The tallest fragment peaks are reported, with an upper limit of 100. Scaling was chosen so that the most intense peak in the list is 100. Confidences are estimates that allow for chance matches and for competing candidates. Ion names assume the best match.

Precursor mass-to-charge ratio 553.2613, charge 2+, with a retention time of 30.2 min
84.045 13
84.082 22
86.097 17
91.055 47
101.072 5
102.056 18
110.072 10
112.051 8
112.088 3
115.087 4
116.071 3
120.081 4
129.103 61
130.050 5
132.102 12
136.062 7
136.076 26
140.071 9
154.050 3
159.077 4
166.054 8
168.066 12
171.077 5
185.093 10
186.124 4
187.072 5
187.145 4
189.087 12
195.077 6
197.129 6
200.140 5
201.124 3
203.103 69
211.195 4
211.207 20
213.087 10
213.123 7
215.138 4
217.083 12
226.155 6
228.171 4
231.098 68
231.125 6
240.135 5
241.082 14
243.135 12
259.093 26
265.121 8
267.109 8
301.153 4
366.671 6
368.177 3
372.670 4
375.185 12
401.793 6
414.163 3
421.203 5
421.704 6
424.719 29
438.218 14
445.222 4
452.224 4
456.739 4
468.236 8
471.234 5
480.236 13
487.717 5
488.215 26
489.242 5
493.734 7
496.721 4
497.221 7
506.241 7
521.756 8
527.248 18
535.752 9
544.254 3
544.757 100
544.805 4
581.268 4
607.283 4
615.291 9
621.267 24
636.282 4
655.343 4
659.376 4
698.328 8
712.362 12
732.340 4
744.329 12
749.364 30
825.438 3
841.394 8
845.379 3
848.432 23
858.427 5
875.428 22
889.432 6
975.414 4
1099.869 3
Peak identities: {"132.102": "y1", "527.248": "y4", "655.343": "y5", "712.362": "y6", "875.428": "y7", "438.218": "y7^2", "231.098": "b2", "845.379": "b7", "487.717": "b8^2", "243.135": "y2-H2O", "493.734": "y8-H2O^2", "213.087": "b2-H2O", "698.328": "b6-H2O", "203.103": "a2", "544.254": "p-H2O^2", "452.224": "int(GKHE)", "84.045": "imm(E-H2O)", "84.082": "imm(K-NH3)", "86.097": "imm(L/I)", "102.056": "imm(E)", "110.072": "imm(H)", "136.076": "imm(Y)"}
Interpretation: TEYGKHEEL (near certain)
Modifications: none
Monoisotopic mass: 1104.5088 Da
Error: -0.6 ppm
Neutral mass: 1104.508 Da

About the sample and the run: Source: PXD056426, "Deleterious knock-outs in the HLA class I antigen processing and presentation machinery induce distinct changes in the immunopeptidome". Sample species: Homo sapiens. Recorded for this sample: strain: HAP1; material: cultured cells; extract: HLA class I immunopeptides (W6/32 immunoprecipitation). No digest: the peptides were measured without adding a protease. Run on Q Exactive HF, fragmented with HCD.